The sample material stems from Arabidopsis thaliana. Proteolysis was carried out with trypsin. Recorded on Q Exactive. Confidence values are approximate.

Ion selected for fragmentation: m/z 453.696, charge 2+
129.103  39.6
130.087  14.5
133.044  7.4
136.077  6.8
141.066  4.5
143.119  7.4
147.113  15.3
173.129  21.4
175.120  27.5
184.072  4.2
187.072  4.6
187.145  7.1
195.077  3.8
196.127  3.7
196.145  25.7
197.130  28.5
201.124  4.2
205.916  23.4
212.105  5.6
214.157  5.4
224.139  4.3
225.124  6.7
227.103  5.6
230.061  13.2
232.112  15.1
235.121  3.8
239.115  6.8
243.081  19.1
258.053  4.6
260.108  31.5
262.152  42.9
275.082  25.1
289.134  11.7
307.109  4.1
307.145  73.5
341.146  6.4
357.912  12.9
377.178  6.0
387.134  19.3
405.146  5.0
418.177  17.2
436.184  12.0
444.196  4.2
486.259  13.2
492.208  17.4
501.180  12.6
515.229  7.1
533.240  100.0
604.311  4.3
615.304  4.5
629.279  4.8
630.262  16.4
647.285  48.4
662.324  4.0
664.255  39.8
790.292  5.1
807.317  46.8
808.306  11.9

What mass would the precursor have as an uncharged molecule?
The calculation (m/z − 1.00728) × 2 returns 905.377 Da.

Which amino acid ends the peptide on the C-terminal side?
Residue: lysine (K).

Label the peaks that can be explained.
- y1, 147.11
- y2, 307.15
- y3, 436.18
- y4, 533.24
- y5, 647.29
- y6, 807.32
- b2, 260.11
- y1-H2O, 129.10
- y1-NH3, 130.09
- y2-H2O, 289.13
- y3-H2O, 418.18
- y4-H2O, 515.23
- y5-H2O, 629.28
- y5-NH3, 630.26
- y6-NH3, 790.29
- a2, 232.11
- internal NP, 212.11
- internal PE, 227.10
- internal C[Carbamidomethyl]N, 275.08
- internal NPE, 341.15
- internal PEC[Carbamidomethyl], 387.13
- internal C[Carbamidomethyl]NPE, 501.18
- imm(C(cam)), 133.04

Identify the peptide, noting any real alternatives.
VC[Carbamidomethyl]NPEC[Carbamidomethyl]K (very strong, 99%)

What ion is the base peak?
Peak at m/z 533.240, assigned y4: the last 4 residues (PECK), charge 1+.

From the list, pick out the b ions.
b2.

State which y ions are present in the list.
y1, y2, y3, y4, y5 and y6.

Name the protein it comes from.
Myrosinase 4 (TGG4, Q8GRX1), residues 26 to 32 (shared; other genes: 17).